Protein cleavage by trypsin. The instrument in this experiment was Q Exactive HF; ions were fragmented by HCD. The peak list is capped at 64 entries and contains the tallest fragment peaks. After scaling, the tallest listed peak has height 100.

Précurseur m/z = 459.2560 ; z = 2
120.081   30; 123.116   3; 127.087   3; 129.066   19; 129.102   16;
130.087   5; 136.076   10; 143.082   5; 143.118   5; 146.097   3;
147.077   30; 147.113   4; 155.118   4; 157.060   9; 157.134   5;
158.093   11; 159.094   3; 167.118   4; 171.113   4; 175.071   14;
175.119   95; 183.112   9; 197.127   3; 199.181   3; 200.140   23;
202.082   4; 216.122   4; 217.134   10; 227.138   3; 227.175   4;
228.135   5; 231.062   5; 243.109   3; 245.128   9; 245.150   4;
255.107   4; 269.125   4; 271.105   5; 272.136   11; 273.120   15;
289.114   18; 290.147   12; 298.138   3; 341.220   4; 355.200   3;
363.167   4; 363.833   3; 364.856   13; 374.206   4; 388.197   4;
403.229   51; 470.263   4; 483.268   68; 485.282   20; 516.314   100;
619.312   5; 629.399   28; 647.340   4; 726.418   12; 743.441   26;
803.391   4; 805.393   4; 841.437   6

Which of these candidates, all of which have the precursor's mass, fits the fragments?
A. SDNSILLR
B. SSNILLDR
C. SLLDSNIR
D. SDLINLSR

It is B, SSNILLDR. Tally of matched b and y ions: 1 for A, 8 for B, 1 for C and 1 for D.

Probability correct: 0.99
Identified fragments: 147.08 = a2; 157.06 = b2-H2O; 158.09 = y1-NH3; 175.07 = b2; 175.12 = y1; 199.18 = int(IL-CO); 200.14 = int(NI-CO); 202.08 = int(SN); 227.18 = int(IL); 228.14 = int(NI); 271.11 = b3-H2O; 272.14 = y2-H2O; 273.12 = y2-NH3; 289.11 = b3; 290.15 = y2; 341.22 = int(NIL); 403.23 = y3; 516.31 = y4; 629.40 = y5; 726.42 = y6-NH3; 743.44 = y6